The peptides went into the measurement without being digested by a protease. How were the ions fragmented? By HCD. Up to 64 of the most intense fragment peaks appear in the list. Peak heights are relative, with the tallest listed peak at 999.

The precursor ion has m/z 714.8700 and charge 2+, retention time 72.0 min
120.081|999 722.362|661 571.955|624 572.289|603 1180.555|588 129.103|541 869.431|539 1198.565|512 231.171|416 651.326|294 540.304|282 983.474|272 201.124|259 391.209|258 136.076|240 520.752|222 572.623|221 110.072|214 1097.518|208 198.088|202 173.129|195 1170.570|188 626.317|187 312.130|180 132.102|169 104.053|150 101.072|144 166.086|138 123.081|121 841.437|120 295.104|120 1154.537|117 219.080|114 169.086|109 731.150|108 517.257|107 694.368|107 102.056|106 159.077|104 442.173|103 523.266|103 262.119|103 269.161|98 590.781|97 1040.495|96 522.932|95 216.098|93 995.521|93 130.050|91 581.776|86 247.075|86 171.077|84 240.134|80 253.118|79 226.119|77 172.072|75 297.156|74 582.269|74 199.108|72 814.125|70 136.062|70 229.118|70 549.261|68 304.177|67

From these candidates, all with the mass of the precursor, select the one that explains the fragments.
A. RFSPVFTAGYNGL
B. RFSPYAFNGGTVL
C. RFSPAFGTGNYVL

Option B. Match counts for b and y ions: 3 for A, 13 for B and 5 for C.

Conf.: very high
Ions assigned:
m/z 132.102: y1+
m/z 231.171: y2+
m/z 304.177: b2+
m/z 391.209: b3+
m/z 651.326: b5+
m/z 722.362: b6+
m/z 869.431: b7+
m/z 983.474: b8+
m/z 1040.495: b9+
m/z 520.752: b9++
m/z 1097.518: b10+
m/z 549.261: b10++
m/z 1198.565: b11+
m/z 1180.555: b11-H2O+
m/z 590.781: b11-H2O++
m/z 694.368: a6+
m/z 841.437: a7+
m/z 1170.570: a11+
m/z 159.077: int. GT
m/z 172.072: int. NG
m/z 173.129: int. TV-CO
m/z 198.088: int. GGT-H2O
m/z 201.124: int. TV
m/z 216.098: int. GGT
m/z 262.119: int. FN
m/z 120.081: immonium F
m/z 136.076: immonium Y